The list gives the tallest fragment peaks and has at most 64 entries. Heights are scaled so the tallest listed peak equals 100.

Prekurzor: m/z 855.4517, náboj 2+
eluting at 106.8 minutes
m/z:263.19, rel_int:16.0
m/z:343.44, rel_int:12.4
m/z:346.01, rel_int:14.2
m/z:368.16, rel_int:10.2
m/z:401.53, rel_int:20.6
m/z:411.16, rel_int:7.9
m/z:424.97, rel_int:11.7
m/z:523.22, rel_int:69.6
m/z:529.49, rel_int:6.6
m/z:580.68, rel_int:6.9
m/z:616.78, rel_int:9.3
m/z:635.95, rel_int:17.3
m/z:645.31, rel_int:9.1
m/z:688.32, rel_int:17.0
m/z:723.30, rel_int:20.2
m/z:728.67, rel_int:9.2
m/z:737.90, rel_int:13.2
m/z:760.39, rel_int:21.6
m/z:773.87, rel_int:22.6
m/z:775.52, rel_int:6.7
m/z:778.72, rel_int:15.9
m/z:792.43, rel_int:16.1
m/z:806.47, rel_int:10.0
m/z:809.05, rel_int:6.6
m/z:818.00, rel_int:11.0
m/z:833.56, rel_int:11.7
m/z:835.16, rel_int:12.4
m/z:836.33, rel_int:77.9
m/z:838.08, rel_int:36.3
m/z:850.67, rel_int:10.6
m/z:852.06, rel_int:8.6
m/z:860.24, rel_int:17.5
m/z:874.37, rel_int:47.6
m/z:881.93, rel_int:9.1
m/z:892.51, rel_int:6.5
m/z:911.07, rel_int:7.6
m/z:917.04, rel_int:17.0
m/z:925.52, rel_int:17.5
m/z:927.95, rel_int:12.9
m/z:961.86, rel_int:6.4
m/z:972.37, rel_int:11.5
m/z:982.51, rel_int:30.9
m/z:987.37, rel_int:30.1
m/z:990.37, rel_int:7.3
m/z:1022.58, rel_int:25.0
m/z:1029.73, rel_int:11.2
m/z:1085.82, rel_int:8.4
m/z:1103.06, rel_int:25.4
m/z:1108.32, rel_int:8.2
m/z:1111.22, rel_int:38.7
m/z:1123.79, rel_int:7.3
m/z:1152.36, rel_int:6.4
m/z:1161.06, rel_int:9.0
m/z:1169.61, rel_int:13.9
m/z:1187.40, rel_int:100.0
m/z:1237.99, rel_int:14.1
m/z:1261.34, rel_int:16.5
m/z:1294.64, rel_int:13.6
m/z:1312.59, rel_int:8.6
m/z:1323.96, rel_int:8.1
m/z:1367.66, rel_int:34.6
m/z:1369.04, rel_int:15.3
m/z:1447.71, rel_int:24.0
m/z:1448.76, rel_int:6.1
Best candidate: NVEPFTSVLSLPYPF (confident, 99%)
Modified residues: none; Formula: C83H120N16O23; Precursor mass error: +10.3 ppm; Explained intensity: 43%; Bond coverage: 8 of 14; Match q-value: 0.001; From protein: Large ribosomal subunit protein uL1m (MRPL1, Q9BYD6); Position in protein: 136-150; Protein's organism: Homo sapiens; Neutral mass: 1708.889 Da; Specificity: one end was not made by the enzyme; Residues whose order the peaks leave open: N1-E3, P4-F5, S10-L11, P12-Y13, P14-F15
Identified fragments:
  263.19 y2
  523.22 y4
  723.30 y6
  836.33 y7
  1022.58 y9
  1123.79 y10
  1367.66 y12
  688.32 b6
  775.52 b7
  874.37 b8
  987.37 b9
  1187.40 b11
  1447.71 b13
  1169.61 b11-H2O
  1448.76 b13+i

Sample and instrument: Biological source: Homo sapiens. Experimental condition: strain: ABC-1; material: cells; health: lung adenocarcinoma. Digestion of the proteins employed trypsin. Tandem mass spectra were obtained on LTQ Orbitrap by means of CID fragmentation. Expect fragment mass errors of up to 0.5 m/z.